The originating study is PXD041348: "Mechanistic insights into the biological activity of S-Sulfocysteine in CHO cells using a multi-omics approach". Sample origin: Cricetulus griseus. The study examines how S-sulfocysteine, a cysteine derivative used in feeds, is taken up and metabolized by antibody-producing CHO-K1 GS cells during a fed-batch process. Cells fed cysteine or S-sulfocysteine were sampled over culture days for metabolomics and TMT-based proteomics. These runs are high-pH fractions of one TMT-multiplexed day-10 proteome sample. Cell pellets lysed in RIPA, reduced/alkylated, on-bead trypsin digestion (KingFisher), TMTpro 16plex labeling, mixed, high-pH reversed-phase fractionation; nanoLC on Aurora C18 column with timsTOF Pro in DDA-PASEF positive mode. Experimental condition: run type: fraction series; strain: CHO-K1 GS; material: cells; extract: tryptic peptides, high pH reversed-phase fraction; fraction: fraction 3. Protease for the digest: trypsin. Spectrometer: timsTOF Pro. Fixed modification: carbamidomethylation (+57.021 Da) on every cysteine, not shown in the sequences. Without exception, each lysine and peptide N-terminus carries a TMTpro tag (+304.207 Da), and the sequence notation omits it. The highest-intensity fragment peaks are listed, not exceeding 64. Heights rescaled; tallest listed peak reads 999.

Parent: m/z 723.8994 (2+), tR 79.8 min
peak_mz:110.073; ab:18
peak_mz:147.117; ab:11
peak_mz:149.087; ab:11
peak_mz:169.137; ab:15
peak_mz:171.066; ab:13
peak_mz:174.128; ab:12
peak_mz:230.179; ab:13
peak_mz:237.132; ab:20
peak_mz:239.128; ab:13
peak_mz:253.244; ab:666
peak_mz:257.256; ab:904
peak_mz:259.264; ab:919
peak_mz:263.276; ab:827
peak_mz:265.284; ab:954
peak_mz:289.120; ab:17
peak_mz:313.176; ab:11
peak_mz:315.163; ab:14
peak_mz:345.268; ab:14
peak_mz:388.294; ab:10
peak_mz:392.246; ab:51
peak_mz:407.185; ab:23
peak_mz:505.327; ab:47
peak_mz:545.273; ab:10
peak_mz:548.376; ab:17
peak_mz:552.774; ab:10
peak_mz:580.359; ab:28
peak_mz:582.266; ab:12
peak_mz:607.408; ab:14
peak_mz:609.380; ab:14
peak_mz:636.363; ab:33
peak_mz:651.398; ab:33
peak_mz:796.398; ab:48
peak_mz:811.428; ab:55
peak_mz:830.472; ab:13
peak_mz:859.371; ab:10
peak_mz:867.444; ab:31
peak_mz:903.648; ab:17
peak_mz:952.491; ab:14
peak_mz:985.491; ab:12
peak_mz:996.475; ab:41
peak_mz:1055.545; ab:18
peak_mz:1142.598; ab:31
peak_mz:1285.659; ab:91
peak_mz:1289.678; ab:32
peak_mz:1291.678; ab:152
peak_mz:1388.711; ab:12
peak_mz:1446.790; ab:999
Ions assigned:
mz,ion
580.359,y2 +EK
651.398,y3 +A
811.428,y4 +C
1055.545,y6 +LM
392.246,b1 +S
505.327,b2 +L
636.363,b3 +M
796.398,b4 +C
867.444,b5 +A
996.475,b6 +E
1446.790,p
Peptide: SLMCAEK
Certainty: strong, 90%
Chemical formula: C49[13C]14H109N11[15N]4O18S2 | Error: -1.7 ppm | Intensity explained: 22% | Backbone bonds with an ion: 6 of 6 | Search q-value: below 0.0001 | Neutral mass: 1445.784 Da | Order not fixed by the main ion series: none